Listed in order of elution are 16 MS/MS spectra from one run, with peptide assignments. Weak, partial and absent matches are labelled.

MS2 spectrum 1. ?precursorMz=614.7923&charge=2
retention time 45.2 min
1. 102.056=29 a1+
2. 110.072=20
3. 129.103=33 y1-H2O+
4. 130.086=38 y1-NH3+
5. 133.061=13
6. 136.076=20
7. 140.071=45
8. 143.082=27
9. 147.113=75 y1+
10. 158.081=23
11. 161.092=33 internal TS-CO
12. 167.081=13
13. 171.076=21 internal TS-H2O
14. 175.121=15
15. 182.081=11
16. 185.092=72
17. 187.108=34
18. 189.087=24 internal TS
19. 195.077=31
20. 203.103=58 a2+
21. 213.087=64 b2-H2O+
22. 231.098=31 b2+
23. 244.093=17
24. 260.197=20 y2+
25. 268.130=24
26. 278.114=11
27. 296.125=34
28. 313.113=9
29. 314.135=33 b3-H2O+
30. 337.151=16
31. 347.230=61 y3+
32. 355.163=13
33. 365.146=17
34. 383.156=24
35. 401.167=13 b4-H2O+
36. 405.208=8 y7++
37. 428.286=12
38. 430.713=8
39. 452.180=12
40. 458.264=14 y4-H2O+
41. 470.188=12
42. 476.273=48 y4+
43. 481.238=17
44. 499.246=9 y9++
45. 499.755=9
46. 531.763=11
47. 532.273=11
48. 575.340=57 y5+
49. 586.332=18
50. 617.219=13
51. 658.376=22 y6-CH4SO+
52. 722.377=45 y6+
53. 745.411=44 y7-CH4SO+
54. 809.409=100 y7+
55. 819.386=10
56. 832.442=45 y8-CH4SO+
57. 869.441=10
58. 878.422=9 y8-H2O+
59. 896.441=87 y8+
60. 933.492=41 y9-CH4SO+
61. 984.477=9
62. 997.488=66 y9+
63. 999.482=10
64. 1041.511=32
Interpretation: ETTSSM(+15.99)VESIK at M+1, 0.99

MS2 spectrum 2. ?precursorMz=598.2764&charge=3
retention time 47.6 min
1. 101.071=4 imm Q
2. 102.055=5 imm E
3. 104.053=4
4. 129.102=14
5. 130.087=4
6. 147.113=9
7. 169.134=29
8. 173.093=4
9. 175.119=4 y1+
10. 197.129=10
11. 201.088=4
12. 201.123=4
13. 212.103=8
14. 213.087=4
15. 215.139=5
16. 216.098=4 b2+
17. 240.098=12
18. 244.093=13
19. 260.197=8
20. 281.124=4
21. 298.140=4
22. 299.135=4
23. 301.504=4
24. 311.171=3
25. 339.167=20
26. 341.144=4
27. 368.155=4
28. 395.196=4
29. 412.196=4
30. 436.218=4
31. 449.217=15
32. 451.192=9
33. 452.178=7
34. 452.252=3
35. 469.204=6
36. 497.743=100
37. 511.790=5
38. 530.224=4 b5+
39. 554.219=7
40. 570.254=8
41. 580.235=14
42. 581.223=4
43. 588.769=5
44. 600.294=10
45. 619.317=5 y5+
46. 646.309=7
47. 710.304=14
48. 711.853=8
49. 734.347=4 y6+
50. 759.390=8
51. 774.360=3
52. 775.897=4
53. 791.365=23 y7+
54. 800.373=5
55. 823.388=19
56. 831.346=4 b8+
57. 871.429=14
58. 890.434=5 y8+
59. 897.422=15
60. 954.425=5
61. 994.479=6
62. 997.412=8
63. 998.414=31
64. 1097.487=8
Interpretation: TNQGEVSDAVGDTQQSR at M+1, 0.90

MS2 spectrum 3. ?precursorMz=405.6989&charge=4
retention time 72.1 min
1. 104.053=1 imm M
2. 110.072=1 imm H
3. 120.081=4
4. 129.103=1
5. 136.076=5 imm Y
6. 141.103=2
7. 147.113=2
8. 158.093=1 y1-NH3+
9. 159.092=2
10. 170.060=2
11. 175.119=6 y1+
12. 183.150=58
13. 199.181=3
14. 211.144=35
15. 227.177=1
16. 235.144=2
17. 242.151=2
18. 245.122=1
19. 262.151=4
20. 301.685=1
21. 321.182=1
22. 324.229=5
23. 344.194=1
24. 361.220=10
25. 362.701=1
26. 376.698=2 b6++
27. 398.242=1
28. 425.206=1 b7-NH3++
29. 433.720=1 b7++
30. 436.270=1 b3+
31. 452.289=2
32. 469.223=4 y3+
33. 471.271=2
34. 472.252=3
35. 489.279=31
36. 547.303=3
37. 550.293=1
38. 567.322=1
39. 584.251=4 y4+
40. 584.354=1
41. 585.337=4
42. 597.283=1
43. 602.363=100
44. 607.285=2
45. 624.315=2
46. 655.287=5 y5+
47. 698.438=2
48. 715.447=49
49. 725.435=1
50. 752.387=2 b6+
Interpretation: KH(+57.02)IMGQNVADYMR, 0.25; else K(+57.02)HIMGQNVADYMR, 0.10

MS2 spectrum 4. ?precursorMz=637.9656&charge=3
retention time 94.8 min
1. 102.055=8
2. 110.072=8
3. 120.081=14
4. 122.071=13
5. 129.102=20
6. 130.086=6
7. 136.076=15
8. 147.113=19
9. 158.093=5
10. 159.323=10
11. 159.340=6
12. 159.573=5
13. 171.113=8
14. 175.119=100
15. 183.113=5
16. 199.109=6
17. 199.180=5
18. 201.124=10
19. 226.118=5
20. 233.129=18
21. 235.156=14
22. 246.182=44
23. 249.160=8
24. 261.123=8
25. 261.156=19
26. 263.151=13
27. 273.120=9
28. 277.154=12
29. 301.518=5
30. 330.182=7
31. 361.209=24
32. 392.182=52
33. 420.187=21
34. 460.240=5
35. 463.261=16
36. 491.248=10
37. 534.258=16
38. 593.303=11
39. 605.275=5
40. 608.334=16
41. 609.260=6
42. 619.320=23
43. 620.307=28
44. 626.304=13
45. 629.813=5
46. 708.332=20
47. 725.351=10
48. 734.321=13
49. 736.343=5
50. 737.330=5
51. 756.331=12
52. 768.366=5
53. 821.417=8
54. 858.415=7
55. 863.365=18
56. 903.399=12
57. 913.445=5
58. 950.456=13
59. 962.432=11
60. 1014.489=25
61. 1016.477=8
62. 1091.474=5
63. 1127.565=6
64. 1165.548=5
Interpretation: none found

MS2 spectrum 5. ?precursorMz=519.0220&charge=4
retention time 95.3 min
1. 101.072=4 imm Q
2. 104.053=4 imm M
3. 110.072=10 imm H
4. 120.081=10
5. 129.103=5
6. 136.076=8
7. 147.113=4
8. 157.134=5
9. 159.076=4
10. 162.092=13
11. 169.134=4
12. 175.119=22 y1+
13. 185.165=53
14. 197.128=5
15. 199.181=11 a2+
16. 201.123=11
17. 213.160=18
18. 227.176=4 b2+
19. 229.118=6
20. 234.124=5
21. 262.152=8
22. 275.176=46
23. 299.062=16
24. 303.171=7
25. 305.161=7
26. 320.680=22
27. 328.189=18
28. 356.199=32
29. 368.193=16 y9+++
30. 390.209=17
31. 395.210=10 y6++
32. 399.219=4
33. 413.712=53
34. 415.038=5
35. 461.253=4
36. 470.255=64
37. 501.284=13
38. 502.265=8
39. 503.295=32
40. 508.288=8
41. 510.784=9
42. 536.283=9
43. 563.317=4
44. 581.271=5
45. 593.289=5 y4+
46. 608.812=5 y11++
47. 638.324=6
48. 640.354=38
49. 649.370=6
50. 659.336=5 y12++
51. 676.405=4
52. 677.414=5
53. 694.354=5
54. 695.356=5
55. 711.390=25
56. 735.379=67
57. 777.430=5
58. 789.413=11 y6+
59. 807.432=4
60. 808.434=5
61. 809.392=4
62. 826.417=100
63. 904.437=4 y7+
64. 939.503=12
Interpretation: LLQAQMATGGVVDPVH(+57.02)SHR, 0.20; else LLQAQMATGGVVDPVHSH(+57.02)R, 0.20

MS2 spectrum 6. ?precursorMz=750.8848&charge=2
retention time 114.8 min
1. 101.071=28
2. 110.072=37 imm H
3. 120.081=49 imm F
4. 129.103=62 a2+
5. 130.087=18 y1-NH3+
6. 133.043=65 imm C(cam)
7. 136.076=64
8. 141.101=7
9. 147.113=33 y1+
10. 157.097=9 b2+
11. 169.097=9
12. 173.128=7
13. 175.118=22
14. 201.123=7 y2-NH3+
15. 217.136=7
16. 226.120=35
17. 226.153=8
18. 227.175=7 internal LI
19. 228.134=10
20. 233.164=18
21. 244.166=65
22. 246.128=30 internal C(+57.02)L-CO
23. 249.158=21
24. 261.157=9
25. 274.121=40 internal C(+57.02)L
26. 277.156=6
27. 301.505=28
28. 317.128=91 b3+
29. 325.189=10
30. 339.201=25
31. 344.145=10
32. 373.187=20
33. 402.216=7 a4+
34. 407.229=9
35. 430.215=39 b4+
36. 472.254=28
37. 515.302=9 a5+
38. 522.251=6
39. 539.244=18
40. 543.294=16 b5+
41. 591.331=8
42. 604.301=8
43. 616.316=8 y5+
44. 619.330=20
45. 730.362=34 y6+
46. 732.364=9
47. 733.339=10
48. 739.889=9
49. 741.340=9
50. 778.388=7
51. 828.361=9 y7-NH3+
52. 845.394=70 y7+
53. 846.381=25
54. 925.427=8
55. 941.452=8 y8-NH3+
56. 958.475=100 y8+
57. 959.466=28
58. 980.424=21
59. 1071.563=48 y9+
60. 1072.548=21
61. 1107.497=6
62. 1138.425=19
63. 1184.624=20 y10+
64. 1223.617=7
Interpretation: GVC(+57.02)LILN(+0.98)NHNFAK, 0.90; else GVC(+57.02)LILNN(+0.98)HNFAK, 0.10

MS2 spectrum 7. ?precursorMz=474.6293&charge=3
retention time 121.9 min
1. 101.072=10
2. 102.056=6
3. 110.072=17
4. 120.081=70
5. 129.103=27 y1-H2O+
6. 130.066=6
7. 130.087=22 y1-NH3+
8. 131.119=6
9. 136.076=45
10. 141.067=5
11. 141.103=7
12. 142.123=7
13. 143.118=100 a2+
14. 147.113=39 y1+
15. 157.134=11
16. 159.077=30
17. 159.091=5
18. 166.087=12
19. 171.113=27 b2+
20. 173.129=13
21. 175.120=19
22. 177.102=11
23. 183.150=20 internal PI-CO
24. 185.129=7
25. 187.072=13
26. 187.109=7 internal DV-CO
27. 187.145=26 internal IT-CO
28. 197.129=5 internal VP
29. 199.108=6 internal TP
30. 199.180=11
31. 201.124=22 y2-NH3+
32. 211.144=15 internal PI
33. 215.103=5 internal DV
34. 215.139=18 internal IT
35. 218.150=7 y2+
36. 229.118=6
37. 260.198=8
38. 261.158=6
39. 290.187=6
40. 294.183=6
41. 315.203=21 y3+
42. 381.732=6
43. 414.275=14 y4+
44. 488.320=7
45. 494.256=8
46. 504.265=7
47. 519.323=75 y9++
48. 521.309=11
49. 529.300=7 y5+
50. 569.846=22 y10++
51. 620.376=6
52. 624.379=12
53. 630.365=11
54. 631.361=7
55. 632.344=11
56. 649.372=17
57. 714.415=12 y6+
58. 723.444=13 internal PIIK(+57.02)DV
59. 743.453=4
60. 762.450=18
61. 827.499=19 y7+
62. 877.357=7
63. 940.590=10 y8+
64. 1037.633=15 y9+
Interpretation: GLITPIIK(+57.02)DVPAK, 0.90

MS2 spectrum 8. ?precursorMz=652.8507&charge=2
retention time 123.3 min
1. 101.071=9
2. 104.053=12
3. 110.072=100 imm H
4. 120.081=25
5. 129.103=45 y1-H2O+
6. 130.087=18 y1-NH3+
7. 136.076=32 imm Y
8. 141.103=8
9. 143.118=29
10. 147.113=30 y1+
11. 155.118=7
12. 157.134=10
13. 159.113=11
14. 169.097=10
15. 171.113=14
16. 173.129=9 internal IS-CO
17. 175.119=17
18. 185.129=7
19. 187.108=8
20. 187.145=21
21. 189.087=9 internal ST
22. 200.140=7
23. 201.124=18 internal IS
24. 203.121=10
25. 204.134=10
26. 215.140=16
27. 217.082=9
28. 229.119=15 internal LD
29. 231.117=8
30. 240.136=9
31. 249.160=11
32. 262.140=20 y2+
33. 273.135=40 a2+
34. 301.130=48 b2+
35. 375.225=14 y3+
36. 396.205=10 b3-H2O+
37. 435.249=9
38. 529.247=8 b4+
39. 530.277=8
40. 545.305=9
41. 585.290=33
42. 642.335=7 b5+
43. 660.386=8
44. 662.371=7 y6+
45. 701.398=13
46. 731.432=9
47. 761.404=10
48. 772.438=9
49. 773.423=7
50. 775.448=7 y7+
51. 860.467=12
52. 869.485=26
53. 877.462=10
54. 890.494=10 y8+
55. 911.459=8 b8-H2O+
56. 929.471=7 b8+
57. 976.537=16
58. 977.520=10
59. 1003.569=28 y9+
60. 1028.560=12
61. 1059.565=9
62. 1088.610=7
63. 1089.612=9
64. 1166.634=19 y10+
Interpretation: HYLDISTVLDK at M+1, 0.99

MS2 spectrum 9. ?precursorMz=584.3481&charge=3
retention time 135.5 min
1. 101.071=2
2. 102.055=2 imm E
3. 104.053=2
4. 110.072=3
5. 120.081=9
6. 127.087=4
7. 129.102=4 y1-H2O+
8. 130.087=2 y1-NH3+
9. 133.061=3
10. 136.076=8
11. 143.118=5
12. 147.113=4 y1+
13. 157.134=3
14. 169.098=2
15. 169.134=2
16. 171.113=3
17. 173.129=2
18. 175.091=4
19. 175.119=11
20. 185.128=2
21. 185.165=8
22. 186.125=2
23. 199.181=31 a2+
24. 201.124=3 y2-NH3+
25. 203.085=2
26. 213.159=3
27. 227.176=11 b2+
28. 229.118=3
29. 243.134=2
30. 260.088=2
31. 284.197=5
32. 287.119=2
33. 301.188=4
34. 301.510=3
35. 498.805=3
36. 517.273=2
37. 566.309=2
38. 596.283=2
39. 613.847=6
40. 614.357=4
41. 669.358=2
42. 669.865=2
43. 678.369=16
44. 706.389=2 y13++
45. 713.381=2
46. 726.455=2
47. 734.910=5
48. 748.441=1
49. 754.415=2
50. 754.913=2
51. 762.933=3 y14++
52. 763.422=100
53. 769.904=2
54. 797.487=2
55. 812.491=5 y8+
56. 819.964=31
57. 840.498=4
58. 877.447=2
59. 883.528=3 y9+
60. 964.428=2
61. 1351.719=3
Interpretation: LILDVEK(+57.02)APTPLVSAK, 0.30

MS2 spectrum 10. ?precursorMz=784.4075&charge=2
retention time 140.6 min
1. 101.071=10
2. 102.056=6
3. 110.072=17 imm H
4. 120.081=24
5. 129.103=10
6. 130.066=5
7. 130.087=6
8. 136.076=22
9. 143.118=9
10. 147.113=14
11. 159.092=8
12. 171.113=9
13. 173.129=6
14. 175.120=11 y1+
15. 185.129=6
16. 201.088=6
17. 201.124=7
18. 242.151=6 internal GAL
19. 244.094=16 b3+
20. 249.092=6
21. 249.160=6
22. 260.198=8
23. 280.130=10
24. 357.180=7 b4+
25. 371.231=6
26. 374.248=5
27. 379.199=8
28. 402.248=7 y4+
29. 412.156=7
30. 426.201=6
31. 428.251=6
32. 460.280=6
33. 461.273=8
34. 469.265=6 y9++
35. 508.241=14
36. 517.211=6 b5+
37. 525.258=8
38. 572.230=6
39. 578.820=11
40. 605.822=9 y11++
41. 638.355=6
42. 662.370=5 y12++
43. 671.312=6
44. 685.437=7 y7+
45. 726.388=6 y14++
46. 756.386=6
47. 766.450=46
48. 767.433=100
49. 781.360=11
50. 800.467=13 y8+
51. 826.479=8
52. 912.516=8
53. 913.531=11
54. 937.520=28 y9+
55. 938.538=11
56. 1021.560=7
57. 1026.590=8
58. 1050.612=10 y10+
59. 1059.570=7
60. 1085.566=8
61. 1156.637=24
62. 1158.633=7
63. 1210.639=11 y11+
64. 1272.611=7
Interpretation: DGALC(+57.02)IHDLAVGLGR at M+1, 0.99

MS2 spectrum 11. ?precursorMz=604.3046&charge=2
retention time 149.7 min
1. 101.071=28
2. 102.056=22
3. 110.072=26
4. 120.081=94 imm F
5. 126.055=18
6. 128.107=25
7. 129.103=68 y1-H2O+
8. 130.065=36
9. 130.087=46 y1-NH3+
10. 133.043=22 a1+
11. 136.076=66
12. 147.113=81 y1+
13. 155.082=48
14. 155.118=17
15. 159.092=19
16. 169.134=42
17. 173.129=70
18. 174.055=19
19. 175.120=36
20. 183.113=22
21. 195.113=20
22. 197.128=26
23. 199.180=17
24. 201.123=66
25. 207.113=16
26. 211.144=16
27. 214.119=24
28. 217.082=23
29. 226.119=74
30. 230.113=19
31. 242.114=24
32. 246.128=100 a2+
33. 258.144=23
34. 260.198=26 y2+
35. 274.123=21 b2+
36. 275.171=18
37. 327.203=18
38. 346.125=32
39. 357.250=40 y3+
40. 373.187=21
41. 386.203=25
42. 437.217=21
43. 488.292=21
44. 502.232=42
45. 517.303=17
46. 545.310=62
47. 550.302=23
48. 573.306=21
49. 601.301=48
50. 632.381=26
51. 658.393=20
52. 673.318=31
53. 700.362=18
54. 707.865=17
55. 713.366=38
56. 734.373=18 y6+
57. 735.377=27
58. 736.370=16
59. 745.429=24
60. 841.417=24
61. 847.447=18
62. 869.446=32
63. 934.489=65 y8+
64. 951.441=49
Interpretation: C(+57.02)LSLDDFPIK, 0.99

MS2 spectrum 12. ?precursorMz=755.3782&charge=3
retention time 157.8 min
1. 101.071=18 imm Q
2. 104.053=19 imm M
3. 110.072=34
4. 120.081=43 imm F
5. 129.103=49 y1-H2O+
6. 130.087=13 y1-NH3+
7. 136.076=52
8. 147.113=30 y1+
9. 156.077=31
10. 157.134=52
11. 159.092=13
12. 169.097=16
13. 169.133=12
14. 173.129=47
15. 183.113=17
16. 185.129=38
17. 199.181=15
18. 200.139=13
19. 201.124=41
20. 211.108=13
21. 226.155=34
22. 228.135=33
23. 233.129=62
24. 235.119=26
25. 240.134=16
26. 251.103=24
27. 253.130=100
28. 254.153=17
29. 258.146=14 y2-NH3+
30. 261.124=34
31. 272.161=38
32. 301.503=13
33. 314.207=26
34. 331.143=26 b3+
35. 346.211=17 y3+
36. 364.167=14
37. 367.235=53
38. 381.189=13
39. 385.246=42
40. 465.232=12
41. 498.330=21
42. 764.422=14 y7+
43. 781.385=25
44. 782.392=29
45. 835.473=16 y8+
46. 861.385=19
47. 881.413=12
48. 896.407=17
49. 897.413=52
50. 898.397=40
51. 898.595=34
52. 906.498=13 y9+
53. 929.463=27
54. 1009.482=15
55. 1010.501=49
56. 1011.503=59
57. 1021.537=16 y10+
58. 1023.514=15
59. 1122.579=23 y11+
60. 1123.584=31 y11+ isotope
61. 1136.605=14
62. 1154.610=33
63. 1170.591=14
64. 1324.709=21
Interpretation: VC(+57.02)AMPNTSPAITDAASFALAQK, 0.90

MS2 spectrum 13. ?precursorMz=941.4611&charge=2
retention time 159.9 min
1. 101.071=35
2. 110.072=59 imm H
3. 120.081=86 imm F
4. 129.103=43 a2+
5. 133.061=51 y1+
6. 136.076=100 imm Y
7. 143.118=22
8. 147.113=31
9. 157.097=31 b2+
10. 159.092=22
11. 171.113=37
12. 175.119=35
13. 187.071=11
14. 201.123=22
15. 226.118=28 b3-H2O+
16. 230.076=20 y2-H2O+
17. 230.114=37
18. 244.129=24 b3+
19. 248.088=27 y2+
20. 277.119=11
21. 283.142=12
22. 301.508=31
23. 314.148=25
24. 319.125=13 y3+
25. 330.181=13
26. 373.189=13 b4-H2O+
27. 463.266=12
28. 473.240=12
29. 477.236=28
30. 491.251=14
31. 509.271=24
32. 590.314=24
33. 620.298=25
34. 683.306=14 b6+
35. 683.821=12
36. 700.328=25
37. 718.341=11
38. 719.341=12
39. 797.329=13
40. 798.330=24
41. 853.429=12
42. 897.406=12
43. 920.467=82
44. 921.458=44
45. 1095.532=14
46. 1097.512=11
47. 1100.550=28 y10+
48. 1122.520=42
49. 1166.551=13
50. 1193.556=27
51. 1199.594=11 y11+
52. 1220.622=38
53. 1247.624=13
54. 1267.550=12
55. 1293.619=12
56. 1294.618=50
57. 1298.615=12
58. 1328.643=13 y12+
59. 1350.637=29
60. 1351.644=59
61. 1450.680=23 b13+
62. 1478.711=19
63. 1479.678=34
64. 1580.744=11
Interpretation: GVSFYEVSPHLYAIADN, 0.90

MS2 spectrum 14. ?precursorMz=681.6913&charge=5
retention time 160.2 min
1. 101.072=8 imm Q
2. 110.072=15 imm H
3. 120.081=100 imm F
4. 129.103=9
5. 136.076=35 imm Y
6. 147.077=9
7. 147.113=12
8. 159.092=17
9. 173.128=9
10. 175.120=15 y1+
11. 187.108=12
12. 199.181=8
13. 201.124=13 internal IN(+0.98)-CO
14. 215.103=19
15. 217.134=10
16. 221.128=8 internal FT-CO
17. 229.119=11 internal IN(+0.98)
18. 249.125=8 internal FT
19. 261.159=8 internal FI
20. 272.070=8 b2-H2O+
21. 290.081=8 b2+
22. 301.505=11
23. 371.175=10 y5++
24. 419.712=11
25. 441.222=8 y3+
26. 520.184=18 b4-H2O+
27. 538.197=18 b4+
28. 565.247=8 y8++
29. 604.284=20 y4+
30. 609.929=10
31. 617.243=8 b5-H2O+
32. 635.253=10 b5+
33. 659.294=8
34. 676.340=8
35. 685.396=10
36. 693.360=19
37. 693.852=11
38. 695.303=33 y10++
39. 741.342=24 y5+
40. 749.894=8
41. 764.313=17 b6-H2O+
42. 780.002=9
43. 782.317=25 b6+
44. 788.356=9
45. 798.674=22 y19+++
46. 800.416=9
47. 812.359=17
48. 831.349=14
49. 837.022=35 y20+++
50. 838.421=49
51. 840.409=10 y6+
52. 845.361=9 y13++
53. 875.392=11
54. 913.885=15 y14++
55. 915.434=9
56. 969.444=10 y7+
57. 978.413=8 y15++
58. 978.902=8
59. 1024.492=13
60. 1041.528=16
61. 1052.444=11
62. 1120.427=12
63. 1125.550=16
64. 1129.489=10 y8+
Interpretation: EC(+57.02)FTPFIN(+0.98)GSFFEHDGQPYC(+57.02)EVHYHER at M+1, 0.85; else EC(+57.02)FTPFINGSFFEHDGQPYC(+57.02)EVHYHER at M+2, 0.05

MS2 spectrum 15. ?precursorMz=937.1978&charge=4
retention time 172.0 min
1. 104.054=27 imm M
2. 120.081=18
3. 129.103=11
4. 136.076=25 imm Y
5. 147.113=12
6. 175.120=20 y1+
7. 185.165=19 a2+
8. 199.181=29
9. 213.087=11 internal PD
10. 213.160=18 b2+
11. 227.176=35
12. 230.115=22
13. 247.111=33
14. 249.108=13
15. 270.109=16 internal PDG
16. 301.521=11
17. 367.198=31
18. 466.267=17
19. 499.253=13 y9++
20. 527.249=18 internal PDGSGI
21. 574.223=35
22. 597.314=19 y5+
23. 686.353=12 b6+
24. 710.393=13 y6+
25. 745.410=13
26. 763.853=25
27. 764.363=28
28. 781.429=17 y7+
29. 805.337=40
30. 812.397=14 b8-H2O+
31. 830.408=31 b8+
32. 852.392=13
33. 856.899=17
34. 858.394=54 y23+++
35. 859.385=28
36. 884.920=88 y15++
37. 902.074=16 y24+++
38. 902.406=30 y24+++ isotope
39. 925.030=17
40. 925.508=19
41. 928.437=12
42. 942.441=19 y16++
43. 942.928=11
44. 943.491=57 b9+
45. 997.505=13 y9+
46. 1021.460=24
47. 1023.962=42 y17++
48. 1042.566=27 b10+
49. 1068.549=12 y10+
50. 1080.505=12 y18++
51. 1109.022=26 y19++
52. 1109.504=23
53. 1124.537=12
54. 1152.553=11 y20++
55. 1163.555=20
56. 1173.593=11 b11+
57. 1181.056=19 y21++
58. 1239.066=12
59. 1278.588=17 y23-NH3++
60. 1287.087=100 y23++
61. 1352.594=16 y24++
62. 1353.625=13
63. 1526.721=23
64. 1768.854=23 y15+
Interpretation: VLEC(+57.02)LASGIVMPDGSGIYDPC(+57.02)EK(+57.02)EATDAIGHLDR, 0.60; else VLEC(+57.02)LASGIVMPDGSGIYDPC(+57.02)EKE(+57.02)ATDAIGHLDR, 0.05; else VLEC(+57.02)LASGIVMPDGSGIYDPC(+57.02)E(+57.02)KEATDAIGHLDR, 0.05

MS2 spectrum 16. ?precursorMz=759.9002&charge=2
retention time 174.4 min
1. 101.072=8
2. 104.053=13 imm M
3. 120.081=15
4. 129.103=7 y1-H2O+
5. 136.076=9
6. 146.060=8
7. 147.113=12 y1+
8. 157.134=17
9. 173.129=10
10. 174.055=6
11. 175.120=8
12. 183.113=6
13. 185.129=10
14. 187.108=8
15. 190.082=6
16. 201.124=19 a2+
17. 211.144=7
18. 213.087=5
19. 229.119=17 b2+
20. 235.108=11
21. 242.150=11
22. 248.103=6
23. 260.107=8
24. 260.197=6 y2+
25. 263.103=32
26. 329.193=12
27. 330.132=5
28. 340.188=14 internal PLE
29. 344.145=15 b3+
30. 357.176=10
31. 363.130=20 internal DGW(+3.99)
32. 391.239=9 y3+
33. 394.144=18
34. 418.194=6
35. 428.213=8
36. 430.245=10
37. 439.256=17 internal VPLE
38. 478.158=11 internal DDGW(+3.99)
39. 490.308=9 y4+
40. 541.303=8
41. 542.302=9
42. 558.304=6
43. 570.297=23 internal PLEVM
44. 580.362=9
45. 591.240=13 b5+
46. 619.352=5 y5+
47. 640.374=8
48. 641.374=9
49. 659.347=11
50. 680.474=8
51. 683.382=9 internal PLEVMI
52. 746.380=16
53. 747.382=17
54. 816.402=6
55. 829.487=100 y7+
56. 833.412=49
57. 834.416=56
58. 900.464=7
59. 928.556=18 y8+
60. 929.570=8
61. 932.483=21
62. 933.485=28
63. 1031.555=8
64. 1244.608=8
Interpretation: LDDGW(+3.99)VPLEVMIK, 0.90

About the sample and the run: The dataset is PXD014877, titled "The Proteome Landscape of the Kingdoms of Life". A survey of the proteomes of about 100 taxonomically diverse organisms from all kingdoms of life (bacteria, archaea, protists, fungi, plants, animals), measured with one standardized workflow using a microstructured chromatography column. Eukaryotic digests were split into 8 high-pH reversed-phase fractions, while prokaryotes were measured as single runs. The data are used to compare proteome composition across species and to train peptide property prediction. The proteins were cleaved with trypsin. For these measurements the instrument was Q Exactive and fragmentation was done by HCD.